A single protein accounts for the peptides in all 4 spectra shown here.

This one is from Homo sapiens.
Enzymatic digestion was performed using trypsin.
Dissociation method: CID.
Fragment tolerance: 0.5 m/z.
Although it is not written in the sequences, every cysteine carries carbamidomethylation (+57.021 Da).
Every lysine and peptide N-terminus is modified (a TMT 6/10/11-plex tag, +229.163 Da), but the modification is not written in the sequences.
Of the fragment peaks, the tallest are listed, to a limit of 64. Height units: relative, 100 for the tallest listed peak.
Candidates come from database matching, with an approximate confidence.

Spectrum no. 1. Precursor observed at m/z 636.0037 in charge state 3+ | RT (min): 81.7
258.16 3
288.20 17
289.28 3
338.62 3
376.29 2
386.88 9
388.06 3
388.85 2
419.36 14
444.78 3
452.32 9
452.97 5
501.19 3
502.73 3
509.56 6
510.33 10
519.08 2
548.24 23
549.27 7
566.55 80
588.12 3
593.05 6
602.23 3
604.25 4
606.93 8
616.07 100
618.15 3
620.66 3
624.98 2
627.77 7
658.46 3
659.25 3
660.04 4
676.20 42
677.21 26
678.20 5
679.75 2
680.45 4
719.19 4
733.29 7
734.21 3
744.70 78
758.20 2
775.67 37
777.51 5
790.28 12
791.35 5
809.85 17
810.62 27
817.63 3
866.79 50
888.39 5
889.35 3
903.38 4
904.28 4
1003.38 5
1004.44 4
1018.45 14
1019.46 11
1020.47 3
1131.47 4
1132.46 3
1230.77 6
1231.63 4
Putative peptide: ECITGLDLVQEMIR (confident, 99%)
Annotation:
y2	288.20
y3	419.36
y4	548.24
y5	676.20
y6	775.67
y7	888.39
y7^2	444.78
y8	1003.38
b2	519.08
b4	733.29
b5	790.28
b6	903.38
b6^2	452.32
b7	1018.45
b8	1131.47
b8^2	566.55
b9	1230.77
b9^2	616.07
b11^2	744.70
b12^2	809.85
b13^2	866.79
a3	604.25
y4 M+1	549.27
b4 M+1	734.21
b5 M+1	791.35
y7 M+1	889.35
b7 M+1	1019.46
b8 M+1	1132.46
b9 M+1	1231.63

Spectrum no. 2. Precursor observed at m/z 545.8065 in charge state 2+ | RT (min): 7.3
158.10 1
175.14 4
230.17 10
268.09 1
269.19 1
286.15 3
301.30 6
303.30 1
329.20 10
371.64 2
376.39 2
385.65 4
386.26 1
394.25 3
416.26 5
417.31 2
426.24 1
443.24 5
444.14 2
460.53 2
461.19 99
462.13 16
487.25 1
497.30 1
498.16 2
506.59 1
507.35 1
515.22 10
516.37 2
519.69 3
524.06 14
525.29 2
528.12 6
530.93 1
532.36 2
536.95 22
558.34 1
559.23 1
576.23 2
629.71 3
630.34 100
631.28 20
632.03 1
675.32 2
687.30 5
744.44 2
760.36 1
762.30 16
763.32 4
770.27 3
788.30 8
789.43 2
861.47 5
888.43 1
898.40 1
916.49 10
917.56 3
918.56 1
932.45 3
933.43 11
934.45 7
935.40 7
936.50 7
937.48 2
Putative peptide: VSVDGTQR (confident, 99%)
Annotation:
y1	175.14
y4	461.19
y5	576.23
y6	675.32
y7	762.30
b1	329.20
b2	416.26
b3	515.22
b4	630.34
b5	687.30
b6	788.30
b7	916.49
y2-NH3	286.15
y4-H2O	443.24
a1	301.30
parent-H2O^2	536.95
y4 M+1	462.13
b3 M+1	516.37
b4 M+1	631.28
y7 M+1	763.32
b6 M+1	789.43
b7 M+1	917.56

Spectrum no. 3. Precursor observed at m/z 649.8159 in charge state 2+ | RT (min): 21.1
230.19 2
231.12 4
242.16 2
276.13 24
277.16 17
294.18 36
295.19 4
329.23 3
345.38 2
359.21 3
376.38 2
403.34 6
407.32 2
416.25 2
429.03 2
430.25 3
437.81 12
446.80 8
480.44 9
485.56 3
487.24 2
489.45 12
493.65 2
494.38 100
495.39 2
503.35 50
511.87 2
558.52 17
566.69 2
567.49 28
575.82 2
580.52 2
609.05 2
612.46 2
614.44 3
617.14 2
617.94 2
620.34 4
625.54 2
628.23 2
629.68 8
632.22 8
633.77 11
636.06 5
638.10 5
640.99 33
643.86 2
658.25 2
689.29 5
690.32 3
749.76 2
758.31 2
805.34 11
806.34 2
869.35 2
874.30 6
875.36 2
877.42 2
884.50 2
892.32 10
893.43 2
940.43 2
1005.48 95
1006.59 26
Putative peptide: EAGGNM(ox)SIQF (confident, 99%)
Annotation:
y2	294.18
y4	494.38
y8	869.35
y9	940.43
b1	359.21
b2	430.25
b6	805.34
b7	892.32
b8	1005.48
y2-H2O	276.13
b7-H2O	874.30
parent-H2O^2	640.99
y4 M+1	495.39
b6 M+1	806.34
b7 M+1	893.43
b8 M+1	1006.59

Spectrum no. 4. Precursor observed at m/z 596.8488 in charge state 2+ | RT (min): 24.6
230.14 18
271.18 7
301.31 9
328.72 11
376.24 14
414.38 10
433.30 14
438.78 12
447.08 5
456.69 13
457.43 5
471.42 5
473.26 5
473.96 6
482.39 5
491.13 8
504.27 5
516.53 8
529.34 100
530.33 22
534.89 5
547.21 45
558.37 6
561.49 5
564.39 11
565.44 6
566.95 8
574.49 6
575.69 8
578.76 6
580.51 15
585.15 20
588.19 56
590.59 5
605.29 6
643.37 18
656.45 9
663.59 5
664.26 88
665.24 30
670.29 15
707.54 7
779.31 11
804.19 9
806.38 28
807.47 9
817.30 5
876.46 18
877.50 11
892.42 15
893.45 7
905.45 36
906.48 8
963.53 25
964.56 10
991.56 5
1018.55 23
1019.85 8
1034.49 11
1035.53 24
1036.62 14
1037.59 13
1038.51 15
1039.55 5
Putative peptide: ALDNYVIR (confident, 99%)
Annotation:
y5	664.26
y6	779.31
y7	892.42
b1	301.31
b2	414.38
b3	529.34
b4	643.37
b5	806.38
b6	905.45
b7	1018.55
y2-NH3	271.18
parent-H2O^2	588.19
b3 M+1	530.33
y5 M+1	665.24
b5 M+1	807.47
y7 M+1	893.45
b6 M+1	906.48

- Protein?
  Propionyl-CoA carboxylase alpha chain, mitochondrial (PCCA, P05165).

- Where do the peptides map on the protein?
  ECITGLDLVQEMIR (362-375), ALDNYVIR (469-476), VSVDGTQR (605-612), EAGGNMSIQF (620-629).

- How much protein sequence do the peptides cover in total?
  Coverage by residue: 40 of 728 (5%).